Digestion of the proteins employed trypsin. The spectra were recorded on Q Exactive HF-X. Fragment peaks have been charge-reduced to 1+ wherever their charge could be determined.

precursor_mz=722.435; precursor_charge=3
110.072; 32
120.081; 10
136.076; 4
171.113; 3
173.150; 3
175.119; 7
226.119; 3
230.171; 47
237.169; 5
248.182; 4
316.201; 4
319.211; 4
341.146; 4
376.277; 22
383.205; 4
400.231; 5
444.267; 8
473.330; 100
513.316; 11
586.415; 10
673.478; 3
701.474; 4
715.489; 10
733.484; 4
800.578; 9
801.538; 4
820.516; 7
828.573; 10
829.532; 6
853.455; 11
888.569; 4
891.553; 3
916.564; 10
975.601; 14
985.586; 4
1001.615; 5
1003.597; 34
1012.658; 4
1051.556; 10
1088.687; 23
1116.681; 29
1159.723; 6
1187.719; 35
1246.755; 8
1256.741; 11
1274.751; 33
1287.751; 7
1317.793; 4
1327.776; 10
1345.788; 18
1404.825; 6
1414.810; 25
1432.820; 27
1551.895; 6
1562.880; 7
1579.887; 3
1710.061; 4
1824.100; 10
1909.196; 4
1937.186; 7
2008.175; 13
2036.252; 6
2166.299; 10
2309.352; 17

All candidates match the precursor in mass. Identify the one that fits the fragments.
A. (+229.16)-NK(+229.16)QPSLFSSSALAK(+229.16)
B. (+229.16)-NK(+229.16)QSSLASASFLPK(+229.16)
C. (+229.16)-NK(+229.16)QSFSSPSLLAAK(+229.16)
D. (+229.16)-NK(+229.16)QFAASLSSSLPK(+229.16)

B. b and y ions with a match: 3 for A, 17 for B, 4 for C and 7 for D.

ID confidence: 99%
Interpreted peaks:
ion	m/z
y(1)+	376.277
y(2)+	473.330
y(2)++	237.169
y(3)+	586.415
y(4)+	733.484
y(5)+	820.516
y(6)+	891.553
b(2)+	701.474
b(3)+	829.532
b(4)+	916.564
b(5)+	1003.597
b(6)+	1116.681
b(7)+	1187.719
b(8)+	1274.751
b(9)+	1345.788
b(10)+	1432.820
b(11)+	1579.887
b(5)-H2O+	985.586
b(8)-H2O+	1256.741
b(9)-H2O+	1327.776
b(10)-H2O+	1414.810
a(2)+	673.478
a(3)+	801.538
a(4)+	888.569
a(5)+	975.601
a(6)+	1088.687
a(7)+	1159.723
a(8)+	1246.755
a(9)+	1317.793
a(10)+	1404.825
a(11)+	1551.895
Imm-F	120.081
tag ion	230.171